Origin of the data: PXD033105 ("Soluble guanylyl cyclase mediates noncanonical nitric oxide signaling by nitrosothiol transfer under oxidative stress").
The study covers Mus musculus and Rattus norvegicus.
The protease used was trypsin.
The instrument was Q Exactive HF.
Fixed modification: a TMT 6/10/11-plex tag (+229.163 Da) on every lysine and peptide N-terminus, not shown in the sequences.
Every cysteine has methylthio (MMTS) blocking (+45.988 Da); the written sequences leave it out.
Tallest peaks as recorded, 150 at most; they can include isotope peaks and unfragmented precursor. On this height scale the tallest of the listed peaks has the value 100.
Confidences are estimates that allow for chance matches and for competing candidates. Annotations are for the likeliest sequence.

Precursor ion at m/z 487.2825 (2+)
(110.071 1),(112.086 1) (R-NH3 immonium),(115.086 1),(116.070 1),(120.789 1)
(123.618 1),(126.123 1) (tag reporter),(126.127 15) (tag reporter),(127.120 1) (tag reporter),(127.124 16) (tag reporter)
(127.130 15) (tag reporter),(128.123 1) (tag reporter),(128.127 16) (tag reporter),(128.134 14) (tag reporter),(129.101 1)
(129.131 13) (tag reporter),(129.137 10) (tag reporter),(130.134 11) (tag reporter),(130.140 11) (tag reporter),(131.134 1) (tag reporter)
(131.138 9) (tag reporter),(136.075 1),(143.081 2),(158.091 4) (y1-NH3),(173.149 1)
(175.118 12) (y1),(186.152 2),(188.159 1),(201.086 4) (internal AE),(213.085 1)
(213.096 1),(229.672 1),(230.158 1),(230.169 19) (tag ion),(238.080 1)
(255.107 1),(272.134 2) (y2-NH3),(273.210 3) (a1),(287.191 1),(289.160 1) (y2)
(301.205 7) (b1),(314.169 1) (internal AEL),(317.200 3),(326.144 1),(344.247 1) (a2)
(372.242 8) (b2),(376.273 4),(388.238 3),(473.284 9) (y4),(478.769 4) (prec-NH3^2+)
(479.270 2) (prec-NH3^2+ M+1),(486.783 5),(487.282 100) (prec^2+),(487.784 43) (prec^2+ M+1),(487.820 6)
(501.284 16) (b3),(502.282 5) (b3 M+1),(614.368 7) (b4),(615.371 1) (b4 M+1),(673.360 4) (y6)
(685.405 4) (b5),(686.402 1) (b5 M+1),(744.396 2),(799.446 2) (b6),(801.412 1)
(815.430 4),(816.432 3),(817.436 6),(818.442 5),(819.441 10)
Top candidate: AAELANR
Conf.: very strong, 99%
Not ruled out: n/a
Chemical formula: C38[13C]4H73N12[15N]O13; Calculated mass: 972.5555 Da; Error: -5.2 ppm; Cleavages seen: 6 of 6; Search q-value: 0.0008; Observed mass: 972.550 Da